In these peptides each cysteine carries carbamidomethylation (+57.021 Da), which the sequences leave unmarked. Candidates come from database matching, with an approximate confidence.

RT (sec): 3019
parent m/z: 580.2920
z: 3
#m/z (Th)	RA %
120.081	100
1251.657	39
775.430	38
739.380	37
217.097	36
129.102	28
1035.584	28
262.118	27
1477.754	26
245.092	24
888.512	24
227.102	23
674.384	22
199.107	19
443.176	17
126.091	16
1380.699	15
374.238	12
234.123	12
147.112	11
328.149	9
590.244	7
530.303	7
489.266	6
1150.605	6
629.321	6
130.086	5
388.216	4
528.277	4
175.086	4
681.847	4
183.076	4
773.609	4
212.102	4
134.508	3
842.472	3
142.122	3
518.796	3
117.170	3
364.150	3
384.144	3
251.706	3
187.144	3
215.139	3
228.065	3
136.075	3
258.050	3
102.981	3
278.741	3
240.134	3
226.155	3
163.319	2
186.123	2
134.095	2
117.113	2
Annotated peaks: 147.112 = y1; 374.238 = y3; 489.266 = y4; 674.384 = y6; 775.430 = y7; 388.216 = y7++; 888.512 = y8; 1035.584 = y9; 1150.605 = y10; 1251.657 = y11; 1380.699 = y12; 1477.754 = y13; 739.380 = y13++; 262.118 = b2; 129.102 = y1-H2O; 130.086 = y1-NH3; 681.847 = y12-H2O++; 245.092 = b2-NH3; 234.123 = a2; 186.123 = GK internal; 187.144 = LT-CO internal; 199.107 = PE-CO internal; 212.102 = NP internal; 215.139 = LT internal; 227.102 = PE internal; 328.149 = PET internal; 364.150 = TDF internal; 443.176 = PETD internal; 590.244 = PETDF internal; 120.081 = imm(F); 126.091 = imm(K(ac)-NH3)
Candidates:
#1 FNPETDFLTGKDGK(+42.01)K (prob. 99%)
Modifications: acetylation on K14
Precursor mass error: -1.8 ppm
Bonds covered: 11 of 14
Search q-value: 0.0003
Protein match: Aconitate hydratase, mitochondrial (Aco2, Q99KI0)
Residues: 507-521
Species: Mus musculus
Observed mass: 1737.854 Da

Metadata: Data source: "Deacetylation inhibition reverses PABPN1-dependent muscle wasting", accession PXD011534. The sample analysed here came from Mus musculus. Sample details: genotype: PABPN1 knockdown (shRNA); extract: acetyl-lysine peptide enrichment. The proteins were cleaved with trypsin. The mass spectrometer used for acquisition was Q Exactive.